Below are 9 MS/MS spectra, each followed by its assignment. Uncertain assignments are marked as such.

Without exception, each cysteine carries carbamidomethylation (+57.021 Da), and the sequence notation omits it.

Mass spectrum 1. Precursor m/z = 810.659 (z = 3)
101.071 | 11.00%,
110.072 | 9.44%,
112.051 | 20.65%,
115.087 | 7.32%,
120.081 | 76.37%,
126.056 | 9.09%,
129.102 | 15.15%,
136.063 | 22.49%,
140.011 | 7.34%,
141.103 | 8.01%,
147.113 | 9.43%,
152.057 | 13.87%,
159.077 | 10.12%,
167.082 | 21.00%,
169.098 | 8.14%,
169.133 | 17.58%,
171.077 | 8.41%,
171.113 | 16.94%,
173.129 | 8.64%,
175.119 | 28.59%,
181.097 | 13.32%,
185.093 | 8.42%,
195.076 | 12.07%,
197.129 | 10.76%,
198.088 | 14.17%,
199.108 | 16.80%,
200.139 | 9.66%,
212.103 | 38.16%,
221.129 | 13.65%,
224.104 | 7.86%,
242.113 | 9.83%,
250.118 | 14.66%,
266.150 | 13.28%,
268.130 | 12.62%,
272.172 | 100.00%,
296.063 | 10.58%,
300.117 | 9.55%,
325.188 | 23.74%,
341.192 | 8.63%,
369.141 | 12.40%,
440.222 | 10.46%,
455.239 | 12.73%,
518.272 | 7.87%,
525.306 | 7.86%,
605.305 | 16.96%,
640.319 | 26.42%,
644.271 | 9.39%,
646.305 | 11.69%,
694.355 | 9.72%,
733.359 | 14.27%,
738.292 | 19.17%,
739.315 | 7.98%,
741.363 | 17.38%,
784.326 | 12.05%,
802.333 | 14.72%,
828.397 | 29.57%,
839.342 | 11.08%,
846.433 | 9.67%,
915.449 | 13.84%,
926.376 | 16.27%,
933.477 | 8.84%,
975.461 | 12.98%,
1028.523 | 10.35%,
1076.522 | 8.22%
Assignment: GAS[+79.9663]PSDFGTPTSATFSTGQNS[+79.9663]PR (good); GASPSDFGT[+79.9663]PTSATFSTGQNS[+79.9663]PR (speculative)
Ion assignments for the leading candidate: [(175.119, "y1"), (272.172, "y2"), (738.292, "y6"), (839.342, "y7"), (926.376, "y8"), (296.063, "b3"), (341.192, "y3-H3PO4"), (455.239, "y4-H3PO4"), (640.319, "y6-H3PO4"), (741.363, "y7-H3PO4"), (828.397, "y8-H3PO4"), (975.461, "y9-H3PO4"), (1076.522, "y10-H3PO4"), (198.088, "b3-H3PO4"), (644.271, "b7-H3PO4"), (802.333, "b9-H3PO4"), (101.071, "a2"), (159.077, "int GT"), (167.082, "int PS-H2O"), (171.113, "int TP-CO"), (181.097, "int TP-H2O"), (185.093, "int PS"), (199.108, "int TP"), (300.117, "int PSD"), (120.081, "imm(F)")]

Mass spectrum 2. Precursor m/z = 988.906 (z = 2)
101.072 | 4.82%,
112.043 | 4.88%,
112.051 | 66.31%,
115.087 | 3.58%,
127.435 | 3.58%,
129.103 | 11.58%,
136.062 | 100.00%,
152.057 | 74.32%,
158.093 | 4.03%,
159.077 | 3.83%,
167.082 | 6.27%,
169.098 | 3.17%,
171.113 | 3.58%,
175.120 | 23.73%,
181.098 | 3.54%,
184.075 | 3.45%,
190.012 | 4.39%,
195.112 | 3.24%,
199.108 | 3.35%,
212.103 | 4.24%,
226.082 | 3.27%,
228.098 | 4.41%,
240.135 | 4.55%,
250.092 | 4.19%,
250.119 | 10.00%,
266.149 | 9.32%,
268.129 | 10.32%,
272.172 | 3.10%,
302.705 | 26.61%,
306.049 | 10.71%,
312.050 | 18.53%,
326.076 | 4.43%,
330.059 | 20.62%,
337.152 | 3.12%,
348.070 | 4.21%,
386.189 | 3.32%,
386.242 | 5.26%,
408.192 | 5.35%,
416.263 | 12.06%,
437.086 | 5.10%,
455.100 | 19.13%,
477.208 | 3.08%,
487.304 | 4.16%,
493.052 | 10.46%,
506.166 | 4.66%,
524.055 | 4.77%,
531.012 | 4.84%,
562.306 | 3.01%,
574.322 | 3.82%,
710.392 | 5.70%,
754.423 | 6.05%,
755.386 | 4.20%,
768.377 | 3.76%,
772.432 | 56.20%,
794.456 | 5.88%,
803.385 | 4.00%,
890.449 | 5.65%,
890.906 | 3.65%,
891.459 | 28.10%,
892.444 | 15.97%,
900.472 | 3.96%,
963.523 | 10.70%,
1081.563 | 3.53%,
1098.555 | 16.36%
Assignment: TGS[+79.9663]PTSTS[+79.9663]PNDPTSAGAIR (fair); TGS[+79.9663]PTST[+79.9663]SPNDPTSAGAIR (speculative)
Ion assignments for the leading candidate: [(175.120, "y1"), (416.263, "y4"), (487.304, "y5"), (772.432, "y8"), (1098.555, "y11"), (159.077, "b2"), (326.076, "b3"), (158.093, "y1-NH3"), (754.423, "y8-H2O"), (228.098, "b3-H3PO4"), (506.166, "b5-H2O")]

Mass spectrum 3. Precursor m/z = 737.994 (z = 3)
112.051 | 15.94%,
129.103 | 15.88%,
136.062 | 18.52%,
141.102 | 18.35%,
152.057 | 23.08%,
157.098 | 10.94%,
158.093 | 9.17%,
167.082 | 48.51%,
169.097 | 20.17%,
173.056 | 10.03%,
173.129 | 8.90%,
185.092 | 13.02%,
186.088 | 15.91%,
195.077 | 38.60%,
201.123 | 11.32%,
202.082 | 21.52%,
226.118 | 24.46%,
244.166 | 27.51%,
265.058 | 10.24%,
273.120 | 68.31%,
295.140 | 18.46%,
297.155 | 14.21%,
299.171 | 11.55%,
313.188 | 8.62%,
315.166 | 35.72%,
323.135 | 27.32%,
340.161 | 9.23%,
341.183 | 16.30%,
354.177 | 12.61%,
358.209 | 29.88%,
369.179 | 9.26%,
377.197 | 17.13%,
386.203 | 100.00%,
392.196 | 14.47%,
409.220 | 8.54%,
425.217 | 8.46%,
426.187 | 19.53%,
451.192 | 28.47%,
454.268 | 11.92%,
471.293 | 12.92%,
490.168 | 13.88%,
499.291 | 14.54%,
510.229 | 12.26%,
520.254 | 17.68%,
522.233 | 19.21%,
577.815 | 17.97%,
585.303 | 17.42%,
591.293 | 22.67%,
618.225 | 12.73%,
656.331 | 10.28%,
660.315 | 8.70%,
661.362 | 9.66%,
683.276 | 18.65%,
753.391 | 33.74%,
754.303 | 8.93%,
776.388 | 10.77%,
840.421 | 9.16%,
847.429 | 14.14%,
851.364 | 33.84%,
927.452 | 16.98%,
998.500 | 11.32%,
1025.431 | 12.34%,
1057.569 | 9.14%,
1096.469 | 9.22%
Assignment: ISNAIPS[+79.9663]PQQASSPAGSQS[+79.9663]PK (firm)
Ion assignments: [(244.166, "y2"), (683.276, "y6"), (851.364, "y8"), (426.187, "y8^2+"), (1025.431, "y10"), (1096.469, "y11"), (201.123, "b2"), (315.166, "b3"), (386.203, "b4"), (499.291, "b5"), (129.103, "y1-H2O"), (313.188, "y3-H3PO4"), (157.098, "y3-H3PO4^2+"), (585.303, "y6-H3PO4"), (656.331, "y7-H3PO4"), (753.391, "y8-H3PO4"), (377.197, "y8-H3PO4^2+"), (840.421, "y9-H3PO4"), (927.452, "y10-H3PO4"), (998.500, "y11-H3PO4"), (297.155, "b3-H2O"), (369.179, "b4-NH3"), (173.129, "a2"), (358.209, "a4"), (471.293, "a5"), (226.118, "int PAG"), (273.120, "int SNA"), (299.171, "int NAI"), (354.177, "int PQQ"), (425.217, "int PQQA"), (490.168, "int PS[+79.9663]PQ"), (618.225, "int PS[+79.9663]PQQ")]

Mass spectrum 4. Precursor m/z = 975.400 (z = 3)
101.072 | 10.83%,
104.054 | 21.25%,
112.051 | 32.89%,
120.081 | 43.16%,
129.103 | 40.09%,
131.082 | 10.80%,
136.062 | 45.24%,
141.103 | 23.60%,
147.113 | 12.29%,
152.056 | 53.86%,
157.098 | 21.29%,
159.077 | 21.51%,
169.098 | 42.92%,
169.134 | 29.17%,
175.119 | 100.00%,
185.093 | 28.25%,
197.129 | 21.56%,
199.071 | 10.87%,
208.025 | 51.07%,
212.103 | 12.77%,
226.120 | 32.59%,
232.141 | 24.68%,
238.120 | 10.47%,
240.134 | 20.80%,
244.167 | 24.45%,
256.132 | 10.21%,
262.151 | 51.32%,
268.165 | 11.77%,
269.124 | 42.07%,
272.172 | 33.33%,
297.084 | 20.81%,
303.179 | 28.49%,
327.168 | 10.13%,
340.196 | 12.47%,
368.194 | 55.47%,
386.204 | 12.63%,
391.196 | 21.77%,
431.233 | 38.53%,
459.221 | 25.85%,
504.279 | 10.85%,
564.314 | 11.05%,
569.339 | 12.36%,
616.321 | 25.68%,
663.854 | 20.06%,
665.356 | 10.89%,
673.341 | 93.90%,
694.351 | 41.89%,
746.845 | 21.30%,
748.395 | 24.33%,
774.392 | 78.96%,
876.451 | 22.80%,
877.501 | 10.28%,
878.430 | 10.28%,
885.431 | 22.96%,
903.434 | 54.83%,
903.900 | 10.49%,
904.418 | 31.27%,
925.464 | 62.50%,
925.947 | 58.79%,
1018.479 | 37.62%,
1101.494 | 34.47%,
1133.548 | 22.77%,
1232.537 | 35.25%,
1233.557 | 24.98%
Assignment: VGAGTPVTSDAVSDAS[+79.9663]VMT[+79.9663]DETGGQQQR (tentative); VGAGTPVTSDAVS[+79.9663]DASVMT[+79.9663]DETGGQQQR (speculative); VGAGTPVTS[+79.9663]DAVSDASVMT[+79.9663]DETGGQQQR (speculative)
Ion assignments for the leading candidate: [(175.119, "y1"), (303.179, "y2"), (431.233, "y3"), (616.321, "y5"), (673.341, "y6"), (774.392, "y7"), (903.434, "y8"), (157.098, "b2"), (386.204, "b5"), (885.431, "b10"), (1101.494, "y10-H3PO4"), (1232.537, "y11-H3PO4"), (368.194, "b5-H2O"), (564.314, "b7-H2O"), (665.356, "b8-H2O"), (129.103, "a2"), (238.120, "int GTP-H2O"), (256.132, "int GTP"), (327.168, "int AGTP"), (101.072, "imm(Q)"), (104.054, "imm(M)")]

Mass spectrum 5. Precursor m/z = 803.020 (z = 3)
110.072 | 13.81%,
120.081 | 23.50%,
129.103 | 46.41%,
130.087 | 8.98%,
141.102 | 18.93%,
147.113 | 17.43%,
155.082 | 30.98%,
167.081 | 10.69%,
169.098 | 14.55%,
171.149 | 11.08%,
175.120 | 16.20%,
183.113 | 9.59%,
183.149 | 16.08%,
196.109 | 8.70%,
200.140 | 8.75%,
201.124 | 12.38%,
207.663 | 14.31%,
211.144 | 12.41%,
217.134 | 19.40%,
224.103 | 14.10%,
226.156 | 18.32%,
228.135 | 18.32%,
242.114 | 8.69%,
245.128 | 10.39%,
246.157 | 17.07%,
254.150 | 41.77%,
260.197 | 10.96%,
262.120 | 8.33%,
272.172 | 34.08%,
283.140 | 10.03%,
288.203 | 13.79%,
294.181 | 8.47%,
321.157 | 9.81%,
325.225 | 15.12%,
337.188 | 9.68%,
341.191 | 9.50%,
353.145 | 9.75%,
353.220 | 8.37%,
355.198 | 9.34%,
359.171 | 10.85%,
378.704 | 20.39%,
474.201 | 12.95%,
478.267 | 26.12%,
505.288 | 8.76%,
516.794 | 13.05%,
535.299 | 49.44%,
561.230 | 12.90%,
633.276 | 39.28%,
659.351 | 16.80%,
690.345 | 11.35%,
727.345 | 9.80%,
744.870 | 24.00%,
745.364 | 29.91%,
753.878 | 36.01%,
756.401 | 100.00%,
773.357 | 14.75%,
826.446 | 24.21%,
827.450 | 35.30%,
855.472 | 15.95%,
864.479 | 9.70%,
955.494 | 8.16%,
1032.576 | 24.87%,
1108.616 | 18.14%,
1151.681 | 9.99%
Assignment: [+42.0106]-ASTS[+79.9663]PATT[+79.9663]NGDVAPANYDLVLK (speculative); [+42.0106]-ASTS[+79.9663]PAT[+79.9663]TNGDVAPANYDLVLK (speculative); [+42.0106]-AST[+79.9663]S[+79.9663]PATTNGDVAPANYDLVLK (speculative); [+42.0106]-AS[+79.9663]TS[+79.9663]PATTNGDVAPANYDLVLK (speculative)
Ion assignments for the leading candidate: [(147.113, "y1"), (260.197, "y2"), (864.479, "y7"), (1032.576, "y9"), (516.794, "y9^2+"), (659.351, "y12^2+"), (129.103, "y1-H2O"), (130.087, "y1-NH3")]

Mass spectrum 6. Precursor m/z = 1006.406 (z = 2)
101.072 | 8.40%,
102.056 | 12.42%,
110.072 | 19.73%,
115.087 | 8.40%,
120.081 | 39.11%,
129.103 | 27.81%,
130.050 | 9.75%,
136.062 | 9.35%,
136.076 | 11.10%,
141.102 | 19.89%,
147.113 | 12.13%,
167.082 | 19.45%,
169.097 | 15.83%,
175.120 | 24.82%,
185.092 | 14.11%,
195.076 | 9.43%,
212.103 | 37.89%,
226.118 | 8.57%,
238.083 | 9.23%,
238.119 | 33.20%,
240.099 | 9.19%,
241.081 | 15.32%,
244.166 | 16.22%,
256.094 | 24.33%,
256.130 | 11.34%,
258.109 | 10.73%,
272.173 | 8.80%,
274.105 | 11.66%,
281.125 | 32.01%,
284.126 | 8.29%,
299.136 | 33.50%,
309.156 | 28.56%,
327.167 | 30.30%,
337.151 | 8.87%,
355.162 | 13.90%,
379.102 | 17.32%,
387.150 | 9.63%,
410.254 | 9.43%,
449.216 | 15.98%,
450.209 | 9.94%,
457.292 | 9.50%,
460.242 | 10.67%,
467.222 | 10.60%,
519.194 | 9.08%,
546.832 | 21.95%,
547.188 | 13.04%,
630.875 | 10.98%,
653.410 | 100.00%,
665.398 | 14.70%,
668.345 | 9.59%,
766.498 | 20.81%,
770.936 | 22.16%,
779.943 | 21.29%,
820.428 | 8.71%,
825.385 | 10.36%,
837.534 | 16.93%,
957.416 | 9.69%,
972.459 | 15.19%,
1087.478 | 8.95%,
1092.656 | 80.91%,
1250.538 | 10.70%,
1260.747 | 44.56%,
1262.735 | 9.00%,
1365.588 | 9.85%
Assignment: VVSS[+79.9663]GHDYDFSYSGAGAGR (tentative); VVS[+79.9663]SGHDYDFSYSGAGAGR (speculative)
Ion assignments for the leading candidate: [(175.120, "y1"), (825.385, "y9"), (972.459, "y10"), (1087.478, "y11"), (1250.538, "y12"), (1365.588, "y13"), (957.416, "precursor-H3PO4^2+"), (110.072, "imm(H)"), (120.081, "imm(F)"), (136.076, "imm(Y)")]

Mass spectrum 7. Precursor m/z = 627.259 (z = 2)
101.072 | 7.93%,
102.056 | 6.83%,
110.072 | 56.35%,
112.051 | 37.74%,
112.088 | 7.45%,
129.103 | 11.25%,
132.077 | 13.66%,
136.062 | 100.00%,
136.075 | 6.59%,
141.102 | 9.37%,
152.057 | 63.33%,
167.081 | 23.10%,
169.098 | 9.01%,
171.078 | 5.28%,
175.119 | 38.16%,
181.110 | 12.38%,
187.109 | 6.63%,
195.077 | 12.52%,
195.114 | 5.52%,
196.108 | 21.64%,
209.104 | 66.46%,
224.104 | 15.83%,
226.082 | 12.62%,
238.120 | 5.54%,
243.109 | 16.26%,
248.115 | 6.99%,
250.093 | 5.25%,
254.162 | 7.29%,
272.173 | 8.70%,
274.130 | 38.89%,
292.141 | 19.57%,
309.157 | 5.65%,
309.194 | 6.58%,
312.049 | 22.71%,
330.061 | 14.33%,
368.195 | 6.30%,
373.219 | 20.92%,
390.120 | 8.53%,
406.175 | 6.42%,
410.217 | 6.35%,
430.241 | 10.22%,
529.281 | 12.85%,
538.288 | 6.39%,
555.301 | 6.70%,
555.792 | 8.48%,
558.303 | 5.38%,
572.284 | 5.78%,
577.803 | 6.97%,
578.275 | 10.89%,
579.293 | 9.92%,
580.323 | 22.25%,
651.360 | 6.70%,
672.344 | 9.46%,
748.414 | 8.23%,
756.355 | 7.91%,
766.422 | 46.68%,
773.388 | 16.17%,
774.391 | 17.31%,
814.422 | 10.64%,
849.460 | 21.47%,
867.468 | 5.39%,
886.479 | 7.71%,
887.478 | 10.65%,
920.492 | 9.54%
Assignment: HAT[+79.9663]PNLS[+79.9663]PTR (good)
Ion assignments: [(175.119, "y1"), (373.219, "y3"), (209.104, "b2"), (390.120, "b3"), (766.422, "y7-H3PO4"), (292.141, "b3-H3PO4"), (181.110, "a2"), (578.275, "precursor-H3PO4^2+"), (110.072, "imm(H)"), (112.088, "imm(R-NH3)")]

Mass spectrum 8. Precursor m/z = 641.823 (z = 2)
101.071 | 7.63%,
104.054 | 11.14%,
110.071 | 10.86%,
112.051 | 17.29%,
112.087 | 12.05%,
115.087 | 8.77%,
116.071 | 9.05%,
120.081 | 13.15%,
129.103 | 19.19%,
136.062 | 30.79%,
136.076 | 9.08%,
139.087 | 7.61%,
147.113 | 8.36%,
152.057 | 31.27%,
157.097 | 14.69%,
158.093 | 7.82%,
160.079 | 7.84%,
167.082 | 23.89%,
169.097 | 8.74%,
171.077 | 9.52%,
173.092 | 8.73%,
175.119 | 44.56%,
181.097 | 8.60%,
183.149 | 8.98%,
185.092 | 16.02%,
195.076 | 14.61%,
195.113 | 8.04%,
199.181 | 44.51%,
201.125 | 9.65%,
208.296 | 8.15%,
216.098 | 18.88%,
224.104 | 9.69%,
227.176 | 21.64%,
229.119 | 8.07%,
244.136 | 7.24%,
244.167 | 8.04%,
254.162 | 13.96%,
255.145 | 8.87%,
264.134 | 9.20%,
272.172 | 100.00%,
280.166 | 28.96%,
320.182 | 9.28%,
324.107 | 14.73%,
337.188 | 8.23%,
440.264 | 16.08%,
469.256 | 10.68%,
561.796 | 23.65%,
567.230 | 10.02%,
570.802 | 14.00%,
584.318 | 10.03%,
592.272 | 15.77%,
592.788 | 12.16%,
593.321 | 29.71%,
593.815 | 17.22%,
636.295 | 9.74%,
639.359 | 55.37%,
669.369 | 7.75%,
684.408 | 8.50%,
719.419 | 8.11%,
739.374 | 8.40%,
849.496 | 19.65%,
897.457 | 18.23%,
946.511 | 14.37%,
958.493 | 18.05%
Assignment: ILSTTSIGGT[+79.9663]PR (good)
Ion assignments: [(175.119, "y1"), (272.172, "y2"), (567.230, "y5"), (227.176, "b2"), (158.093, "y1-NH3"), (254.162, "y2-H2O"), (255.145, "y2-NH3"), (469.256, "y5-H3PO4"), (669.369, "y7-H3PO4"), (958.493, "y10-H3PO4"), (199.181, "a2"), (112.087, "imm(R-NH3)")]

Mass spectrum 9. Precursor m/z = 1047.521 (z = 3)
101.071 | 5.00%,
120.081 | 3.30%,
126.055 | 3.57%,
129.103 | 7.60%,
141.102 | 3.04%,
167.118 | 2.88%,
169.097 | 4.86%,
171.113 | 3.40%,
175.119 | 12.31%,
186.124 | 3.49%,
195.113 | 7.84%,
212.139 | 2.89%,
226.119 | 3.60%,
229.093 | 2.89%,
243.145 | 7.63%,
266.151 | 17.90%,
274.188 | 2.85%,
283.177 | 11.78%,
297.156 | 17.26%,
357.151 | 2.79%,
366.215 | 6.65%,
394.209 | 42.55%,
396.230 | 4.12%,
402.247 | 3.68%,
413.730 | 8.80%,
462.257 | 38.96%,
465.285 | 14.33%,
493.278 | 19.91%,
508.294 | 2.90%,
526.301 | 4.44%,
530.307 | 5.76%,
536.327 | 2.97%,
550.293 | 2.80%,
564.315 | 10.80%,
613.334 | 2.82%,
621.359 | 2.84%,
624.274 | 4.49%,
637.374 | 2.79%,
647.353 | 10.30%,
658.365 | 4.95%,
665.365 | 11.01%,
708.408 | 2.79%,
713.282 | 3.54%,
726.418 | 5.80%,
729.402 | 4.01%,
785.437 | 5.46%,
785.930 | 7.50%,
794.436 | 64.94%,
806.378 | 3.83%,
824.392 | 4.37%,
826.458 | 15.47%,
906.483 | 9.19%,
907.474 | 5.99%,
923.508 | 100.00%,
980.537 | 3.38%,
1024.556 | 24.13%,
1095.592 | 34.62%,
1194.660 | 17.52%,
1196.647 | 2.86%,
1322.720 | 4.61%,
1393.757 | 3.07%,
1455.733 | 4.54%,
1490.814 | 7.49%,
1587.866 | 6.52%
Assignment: KNS[+79.9663]TLSITSNANNQPPAQVATPPAQQQVR (fair); KNST[+79.9663]LSITSNANNQPPAQVATPPAQQQVR (speculative)
Ion assignments for the leading candidate: [(175.119, "y1"), (274.188, "y2"), (402.247, "y3"), (530.307, "y4"), (658.365, "y5"), (729.402, "y6"), (826.458, "y7"), (413.730, "y7^2+"), (923.508, "y8"), (462.257, "y8^2+"), (1024.556, "y9"), (1095.592, "y10"), (1194.660, "y11"), (1322.720, "y12"), (1393.757, "y13"), (1490.814, "y14"), (1587.866, "y15"), (794.436, "y15^2+"), (243.145, "b2"), (624.274, "b5"), (824.392, "b7"), (906.483, "y8-NH3"), (785.437, "y15-H2O^2+"), (785.930, "y15-NH3^2+"), (226.119, "b2-NH3"), (526.301, "b5-H3PO4"), (613.334, "b6-H3PO4"), (726.418, "b7-H3PO4"), (806.378, "b7-H2O"), (550.293, "b11-H3PO4^2+"), (1455.733, "b14-H3PO4"), (141.102, "int PA-CO"), (167.118, "int PP-CO"), (169.097, "int PA"), (171.113, "int VA"), (195.113, "int PP"), (229.093, "int NN"), (266.151, "int PPA"), (297.156, "int PAQ"), (357.151, "int NNQ"), (394.209, "int QPPA"), (493.278, "int PPAQV"), (564.315, "int PPAQVA"), (101.071, "imm(Q)")]

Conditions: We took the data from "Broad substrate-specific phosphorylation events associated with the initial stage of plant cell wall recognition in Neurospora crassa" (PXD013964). Organism(s): Neurospora crassa. The digestion used trypsin. Instrument for these spectra: Q Exactive.